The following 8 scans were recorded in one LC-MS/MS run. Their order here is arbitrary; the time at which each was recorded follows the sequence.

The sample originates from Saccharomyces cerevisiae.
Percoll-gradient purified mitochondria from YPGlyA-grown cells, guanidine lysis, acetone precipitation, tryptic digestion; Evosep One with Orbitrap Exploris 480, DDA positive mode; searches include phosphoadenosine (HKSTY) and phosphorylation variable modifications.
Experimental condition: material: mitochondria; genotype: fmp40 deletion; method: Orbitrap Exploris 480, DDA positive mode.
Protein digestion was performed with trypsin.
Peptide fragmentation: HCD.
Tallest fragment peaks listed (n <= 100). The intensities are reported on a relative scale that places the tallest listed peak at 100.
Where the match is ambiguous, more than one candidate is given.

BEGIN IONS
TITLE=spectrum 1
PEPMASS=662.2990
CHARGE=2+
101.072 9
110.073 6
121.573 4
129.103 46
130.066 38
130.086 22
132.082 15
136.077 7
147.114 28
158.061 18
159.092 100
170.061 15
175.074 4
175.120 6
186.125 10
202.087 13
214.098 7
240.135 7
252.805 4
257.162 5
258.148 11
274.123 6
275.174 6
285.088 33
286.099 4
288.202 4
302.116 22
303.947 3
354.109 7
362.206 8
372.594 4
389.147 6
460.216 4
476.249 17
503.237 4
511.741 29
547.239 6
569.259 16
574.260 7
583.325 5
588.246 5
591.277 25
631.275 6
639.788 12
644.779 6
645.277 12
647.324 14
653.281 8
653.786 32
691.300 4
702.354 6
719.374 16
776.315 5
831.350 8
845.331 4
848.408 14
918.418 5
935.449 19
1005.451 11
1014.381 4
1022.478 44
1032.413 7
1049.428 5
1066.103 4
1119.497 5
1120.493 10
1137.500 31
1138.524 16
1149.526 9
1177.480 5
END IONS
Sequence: WDSSEKDNSQK
Probability correct: 99%
Next best: -
What each peak is: 101.072 is imm(Q), 129.103 is y1-H2O, 130.086 is y1-NH3, 147.114 is y1, 159.092 is imm(W), 175.074 is internal-SS, 257.162 is y2-H2O, 258.148 is y2-NH3, 274.123 is a2, 275.174 is y2, 302.116 is b2, 362.206 is y3, 389.147 is b3, 476.249 is y4, 503.237 is y9-NH3²⁺, 511.741 is y9²⁺, 569.259 is y10²⁺, 591.277 is y5, 653.786 is prec-NH3²⁺, 702.354 is y6-NH3, 719.374 is y6, 848.408 is y7, 918.418 is y8-NH3, 935.449 is y8, 1005.451 is y9-NH3, 1022.478 is y9, 1049.428 is b9, 1119.497 is y10-H2O, 1120.493 is y10-NH3, 1137.500 is y10, 1177.480 is b10
RT: 20.2 min

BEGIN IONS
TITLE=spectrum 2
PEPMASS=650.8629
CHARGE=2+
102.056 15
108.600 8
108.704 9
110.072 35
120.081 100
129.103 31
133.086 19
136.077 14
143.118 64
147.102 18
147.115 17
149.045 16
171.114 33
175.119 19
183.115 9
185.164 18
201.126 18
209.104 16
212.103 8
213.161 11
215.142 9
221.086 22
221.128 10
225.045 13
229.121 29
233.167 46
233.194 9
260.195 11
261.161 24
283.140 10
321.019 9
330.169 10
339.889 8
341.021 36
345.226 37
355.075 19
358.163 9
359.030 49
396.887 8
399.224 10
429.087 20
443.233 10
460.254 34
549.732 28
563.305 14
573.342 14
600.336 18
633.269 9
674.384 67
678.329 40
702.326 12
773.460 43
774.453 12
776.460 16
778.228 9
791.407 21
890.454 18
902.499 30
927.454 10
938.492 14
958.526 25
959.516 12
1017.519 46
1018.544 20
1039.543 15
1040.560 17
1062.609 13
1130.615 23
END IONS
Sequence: GILDEVTIN[+0.9840]GLR
Probability correct: 99%
Next best: -
What each peak is: 102.056 is imm(E), 143.118 is a2, 171.114 is b2, 175.119 is y1, 330.169 is internal-EVT, 345.226 is y3, 358.163 is internal-LDE, 399.224 is b4, 443.233 is y4-NH3, 460.254 is y4, 573.342 is y5, 674.384 is y6, 773.460 is y7, 902.499 is y8, 938.492 is b9-H2O, 1017.519 is y9, 1130.615 is y10
RT: 64.4 min

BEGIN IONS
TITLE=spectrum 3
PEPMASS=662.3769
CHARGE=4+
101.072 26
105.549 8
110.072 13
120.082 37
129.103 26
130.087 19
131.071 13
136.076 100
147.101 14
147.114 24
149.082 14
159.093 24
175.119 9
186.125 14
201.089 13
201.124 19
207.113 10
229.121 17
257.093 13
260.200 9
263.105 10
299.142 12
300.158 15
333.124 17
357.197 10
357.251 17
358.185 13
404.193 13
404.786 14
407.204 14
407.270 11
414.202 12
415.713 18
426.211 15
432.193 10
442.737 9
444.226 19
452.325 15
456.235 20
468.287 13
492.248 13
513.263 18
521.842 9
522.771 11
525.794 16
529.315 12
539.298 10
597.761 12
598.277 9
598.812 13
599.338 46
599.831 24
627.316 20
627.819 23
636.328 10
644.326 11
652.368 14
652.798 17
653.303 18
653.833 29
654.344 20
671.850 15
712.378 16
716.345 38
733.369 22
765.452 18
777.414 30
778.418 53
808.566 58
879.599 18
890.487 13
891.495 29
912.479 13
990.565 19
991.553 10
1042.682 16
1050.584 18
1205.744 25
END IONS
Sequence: QSTRPYPVNVEAVYYAPLKLPIK
Probability correct: 99%
Next best: -
What each peak is: 101.072 is a1, 129.103 is y1-H2O, 130.087 is y1-NH3, 136.076 is imm(Y), 147.114 is y1, 260.200 is y2, 299.142 is b3-H2O, 300.158 is internal-VEA, 357.251 is y3, 358.185 is b6-H2O²⁺, 404.786 is y7²⁺, 407.204 is b7-NH3²⁺, 414.202 is internal-NVEA, 415.713 is b7²⁺, 452.325 is y4-H2O, 456.235 is b8-H2O²⁺, 513.263 is b9-H2O²⁺, 521.842 is y9²⁺, 627.316 is b11-H2O²⁺, 627.819 is b11-NH3²⁺, 636.328 is b11²⁺, 671.850 is b12²⁺, 712.378 is b13-H2O²⁺, 716.345 is b6-NH3, 733.369 is b6, 808.566 is y7, 879.599 is y8, 912.479 is b8-NH3, 1042.682 is y9, 1205.744 is y10
RT: 61.2 min

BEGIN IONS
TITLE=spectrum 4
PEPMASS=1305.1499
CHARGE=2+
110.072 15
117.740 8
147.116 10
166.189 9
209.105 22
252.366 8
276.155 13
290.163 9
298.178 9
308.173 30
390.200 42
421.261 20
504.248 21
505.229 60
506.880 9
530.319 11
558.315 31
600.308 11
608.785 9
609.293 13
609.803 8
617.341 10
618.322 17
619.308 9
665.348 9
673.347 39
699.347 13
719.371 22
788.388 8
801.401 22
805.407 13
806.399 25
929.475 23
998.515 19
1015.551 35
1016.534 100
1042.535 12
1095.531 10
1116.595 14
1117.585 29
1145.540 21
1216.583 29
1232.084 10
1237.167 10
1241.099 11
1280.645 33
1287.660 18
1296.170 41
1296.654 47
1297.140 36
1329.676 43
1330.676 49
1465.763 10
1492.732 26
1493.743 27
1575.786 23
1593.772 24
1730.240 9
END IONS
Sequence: HAVLHDQQSEAIYTPLSTLN[+0.9840]NEK
Probability correct: 95%
Next best: -
What each peak is: 110.072 is imm(H), 147.116 is y1, 209.105 is b2, 276.155 is y2, 290.163 is b3-H2O, 298.178 is internal-PLS, 308.173 is b3, 390.200 is y3, 421.261 is b4, 505.229 is y4, 558.315 is b5, 600.308 is y5-H2O, 608.785 is b11²⁺, 618.322 is y5, 665.348 is b12²⁺, 673.347 is b6, 719.371 is y6, 788.388 is y7-H2O, 801.401 is b7, 806.399 is y7, 929.475 is b8, 998.515 is y9-H2O, 1016.534 is y9, 1117.585 is y10, 1145.540 is b10, 1216.583 is b11, 1232.084 is b22²⁺, 1280.645 is y11, 1296.170 is prec-H2O²⁺, 1296.654 is prec-NH3²⁺, 1329.676 is b12, 1330.676 is b12 isotope, 1492.732 is b13, 1493.743 is b13 isotope, 1575.786 is b14-H2O, 1593.772 is b14
RT: 41.1 min

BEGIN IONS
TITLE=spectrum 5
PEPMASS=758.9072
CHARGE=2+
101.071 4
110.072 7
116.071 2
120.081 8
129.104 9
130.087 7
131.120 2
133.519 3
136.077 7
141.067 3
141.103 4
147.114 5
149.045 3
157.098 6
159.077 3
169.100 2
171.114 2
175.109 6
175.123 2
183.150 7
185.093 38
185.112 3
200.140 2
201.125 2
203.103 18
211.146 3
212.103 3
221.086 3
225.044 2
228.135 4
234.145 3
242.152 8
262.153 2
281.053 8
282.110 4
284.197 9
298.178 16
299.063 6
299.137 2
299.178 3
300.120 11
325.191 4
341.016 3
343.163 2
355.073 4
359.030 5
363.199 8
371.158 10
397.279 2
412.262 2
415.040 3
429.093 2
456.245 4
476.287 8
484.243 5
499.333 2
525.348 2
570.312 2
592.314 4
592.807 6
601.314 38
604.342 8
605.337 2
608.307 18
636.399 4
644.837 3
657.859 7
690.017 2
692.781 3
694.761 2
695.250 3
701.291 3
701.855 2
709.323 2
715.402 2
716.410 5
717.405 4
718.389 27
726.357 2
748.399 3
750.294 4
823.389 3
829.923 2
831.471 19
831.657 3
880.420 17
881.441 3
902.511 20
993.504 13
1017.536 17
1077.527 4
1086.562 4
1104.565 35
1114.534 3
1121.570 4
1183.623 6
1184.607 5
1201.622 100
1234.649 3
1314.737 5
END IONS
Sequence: TTLPSN[+0.9840]ALNQLTSR
Probability correct: 99%
Next best: -
What each peak is: 101.071 is imm(Q), 175.109 is a2, 183.150 is internal-LP-CO, 185.093 is b2-H2O, 200.140 is internal-LN-CO, 203.103 is b2, 211.146 is internal-LP, 228.135 is internal-LN, 242.152 is internal-QL, 262.153 is y2, 282.110 is internal-PSN[+0.9840]-H2O, 298.178 is b3-H2O, 300.120 is internal-PSN[+0.9840], 363.199 is y3, 371.158 is internal-PSN[+0.9840]A, 476.287 is y4, 484.243 is internal-PSN[+0.9840]AL, 592.314 is y11-H2O²⁺, 592.807 is y11-NH3²⁺, 601.314 is y11²⁺, 604.342 is y5, 657.859 is y12²⁺, 718.389 is y6, 831.471 is y7, 902.511 is y8, 1017.536 is y9, 1086.562 is y10-H2O, 1104.565 is y10, 1183.623 is y11-H2O, 1184.607 is y11-NH3, 1201.622 is y11
RT: 52.1 min

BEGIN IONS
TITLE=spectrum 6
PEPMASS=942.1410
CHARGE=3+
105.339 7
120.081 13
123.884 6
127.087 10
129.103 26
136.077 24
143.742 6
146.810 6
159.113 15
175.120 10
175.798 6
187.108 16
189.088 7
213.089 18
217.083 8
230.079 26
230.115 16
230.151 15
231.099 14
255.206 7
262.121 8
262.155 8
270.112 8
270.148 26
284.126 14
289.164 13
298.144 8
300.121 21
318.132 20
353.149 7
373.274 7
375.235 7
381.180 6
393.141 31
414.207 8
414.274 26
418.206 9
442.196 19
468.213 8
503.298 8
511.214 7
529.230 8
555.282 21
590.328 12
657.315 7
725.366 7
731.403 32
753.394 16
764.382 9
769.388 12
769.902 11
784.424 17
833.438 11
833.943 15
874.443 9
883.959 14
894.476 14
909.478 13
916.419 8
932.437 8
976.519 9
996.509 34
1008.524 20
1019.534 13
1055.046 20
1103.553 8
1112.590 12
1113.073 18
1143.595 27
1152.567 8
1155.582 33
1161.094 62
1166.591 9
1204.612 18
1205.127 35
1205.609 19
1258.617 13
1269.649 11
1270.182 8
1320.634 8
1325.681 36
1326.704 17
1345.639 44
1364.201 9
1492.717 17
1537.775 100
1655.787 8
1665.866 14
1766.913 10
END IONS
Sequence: VSTESPDASAITKPDGIFNYSLLENR
Probability correct: 99%
Next best: -
What each peak is: 120.081 is imm(F), 136.077 is imm(Y), 159.113 is a2, 175.120 is y1, 187.108 is b2, 230.115 is internal-ASA, 270.148 is b3-H2O, 284.126 is internal-PDA, 289.164 is y2, 300.121 is internal-SPD, 318.132 is internal-STE, 414.274 is internal-AITK, 418.206 is y3, 442.196 is internal-PDASA, 555.282 is internal-PDASAI, 731.403 is y6, 769.388 is y13²⁺, 833.438 is y14²⁺, 833.943 is y14²⁺ isotope, 883.959 is y15²⁺, 894.476 is y7, 1008.524 is y8, 1019.534 is y18²⁺, 1055.046 is y19²⁺, 1103.553 is y20-H2O²⁺, 1155.582 is y9, 1161.094 is y21²⁺, 1204.612 is y22²⁺, 1269.649 is b13-H2O, 1325.681 is y11, 1537.775 is y13, 1665.866 is y14, 1766.913 is y15
RT: 64.4 min

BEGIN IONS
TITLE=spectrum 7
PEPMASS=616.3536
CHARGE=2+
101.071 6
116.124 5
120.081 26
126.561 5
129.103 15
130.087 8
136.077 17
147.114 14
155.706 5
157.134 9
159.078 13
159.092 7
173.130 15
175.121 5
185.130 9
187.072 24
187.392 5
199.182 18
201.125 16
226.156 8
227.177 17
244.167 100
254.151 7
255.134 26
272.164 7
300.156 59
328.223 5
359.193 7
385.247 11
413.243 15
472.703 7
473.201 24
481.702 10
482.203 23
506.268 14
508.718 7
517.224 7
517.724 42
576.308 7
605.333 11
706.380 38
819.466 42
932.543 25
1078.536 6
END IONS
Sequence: N[+0.9840]ALLITVFDPK
Probability correct: 98%
Next best: -
What each peak is: 120.081 is imm(F), 129.103 is y1-H2O, 130.087 is y1-NH3, 147.114 is y1, 157.134 is internal-AL-CO, 159.078 is a2, 173.130 is internal-TV-CO, 185.130 is internal-AL, 187.072 is b2, 199.182 is internal-LL-CO, 201.125 is internal-TV, 226.156 is y2-H2O, 227.177 is internal-LL, 244.167 is y2, 272.164 is a3, 300.156 is b3, 328.223 is internal-LIT, 359.193 is y3, 385.247 is a4, 413.243 is b4, 506.268 is y4, 605.333 is y5, 706.380 is y6, 819.466 is y7, 932.543 is y8
RT: 85.4 min

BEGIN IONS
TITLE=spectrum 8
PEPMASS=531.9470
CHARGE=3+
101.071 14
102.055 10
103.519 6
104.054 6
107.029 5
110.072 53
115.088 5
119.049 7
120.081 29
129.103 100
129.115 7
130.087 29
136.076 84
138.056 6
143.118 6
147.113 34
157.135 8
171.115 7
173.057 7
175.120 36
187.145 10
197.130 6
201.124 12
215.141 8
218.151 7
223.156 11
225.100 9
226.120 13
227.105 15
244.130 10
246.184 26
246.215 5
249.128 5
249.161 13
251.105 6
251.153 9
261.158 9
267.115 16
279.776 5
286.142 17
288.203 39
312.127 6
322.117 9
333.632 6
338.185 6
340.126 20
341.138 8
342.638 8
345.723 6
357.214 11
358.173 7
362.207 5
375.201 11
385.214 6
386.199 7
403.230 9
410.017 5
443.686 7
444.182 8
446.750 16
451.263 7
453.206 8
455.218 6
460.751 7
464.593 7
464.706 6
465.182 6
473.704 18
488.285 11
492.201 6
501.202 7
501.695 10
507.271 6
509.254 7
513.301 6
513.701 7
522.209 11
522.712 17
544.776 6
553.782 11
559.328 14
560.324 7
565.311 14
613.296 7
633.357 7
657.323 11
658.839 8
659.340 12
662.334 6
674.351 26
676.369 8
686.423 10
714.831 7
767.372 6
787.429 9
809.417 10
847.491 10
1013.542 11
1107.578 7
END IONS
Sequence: N[+0.9840]SHIKPELDALNNK
Probability correct: 98%
Next best: -
What each peak is: 102.055 is imm(E), 110.072 is imm(H), 129.103 is y1-H2O, 130.087 is y1-NH3, 147.113 is y1, 227.105 is b4²⁺, 244.130 is y2-NH3, 261.158 is y2, 312.127 is a3, 322.117 is b3-H2O, 338.185 is internal-SHI, 340.126 is b3, 358.173 is y3-NH3, 375.201 is y3, 385.214 is y7-H2O²⁺, 453.206 is b4, 455.218 is internal-PELD, 460.751 is b8²⁺, 464.593 is y12³⁺, 488.285 is y4, 507.271 is y9²⁺, 509.254 is b9-H2O²⁺, 544.776 is b10-H2O²⁺, 553.782 is b10²⁺, 559.328 is y5, 657.323 is y6-NH3, 658.839 is b12-NH3²⁺, 659.340 is b12-NH3²⁺ isotope, 674.351 is y6, 787.429 is y7, 1013.542 is y9
RT: 25.5 min